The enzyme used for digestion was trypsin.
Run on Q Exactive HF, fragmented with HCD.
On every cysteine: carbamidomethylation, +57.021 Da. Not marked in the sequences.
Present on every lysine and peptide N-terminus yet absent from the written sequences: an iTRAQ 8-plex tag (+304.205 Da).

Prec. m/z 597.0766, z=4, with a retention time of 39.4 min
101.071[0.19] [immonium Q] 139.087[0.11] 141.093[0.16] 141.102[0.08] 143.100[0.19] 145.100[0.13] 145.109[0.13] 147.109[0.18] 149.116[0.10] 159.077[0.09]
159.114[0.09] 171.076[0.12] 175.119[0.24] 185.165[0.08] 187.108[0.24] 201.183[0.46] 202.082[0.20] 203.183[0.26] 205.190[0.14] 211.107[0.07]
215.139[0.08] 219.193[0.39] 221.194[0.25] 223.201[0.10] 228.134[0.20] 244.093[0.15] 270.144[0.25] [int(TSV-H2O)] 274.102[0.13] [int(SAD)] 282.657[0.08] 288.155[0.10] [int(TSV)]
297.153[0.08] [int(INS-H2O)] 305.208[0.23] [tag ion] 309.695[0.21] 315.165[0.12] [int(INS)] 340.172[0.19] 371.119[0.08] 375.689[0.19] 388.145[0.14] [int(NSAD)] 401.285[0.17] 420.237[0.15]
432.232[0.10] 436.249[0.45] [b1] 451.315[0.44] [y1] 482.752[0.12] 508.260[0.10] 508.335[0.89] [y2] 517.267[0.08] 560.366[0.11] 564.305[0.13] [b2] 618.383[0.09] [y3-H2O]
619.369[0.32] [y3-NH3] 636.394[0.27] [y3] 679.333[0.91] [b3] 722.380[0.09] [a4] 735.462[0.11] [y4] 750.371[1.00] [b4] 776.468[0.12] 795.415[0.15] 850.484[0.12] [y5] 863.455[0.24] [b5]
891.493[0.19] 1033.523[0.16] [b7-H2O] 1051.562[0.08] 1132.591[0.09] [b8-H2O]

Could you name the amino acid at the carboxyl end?
Lysine, K.

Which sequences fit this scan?
MQDAITSVINSADVQGK [confident]

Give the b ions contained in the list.
b1, b2, b3, b4 and b5.

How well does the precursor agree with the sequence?
The error is -2.4 ppm relative to the theoretical m/z of 597.0780.

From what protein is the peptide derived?
Allophycocyanin beta subunit (apcB, B0JRU8), residues 1 to 17.

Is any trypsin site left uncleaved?
None.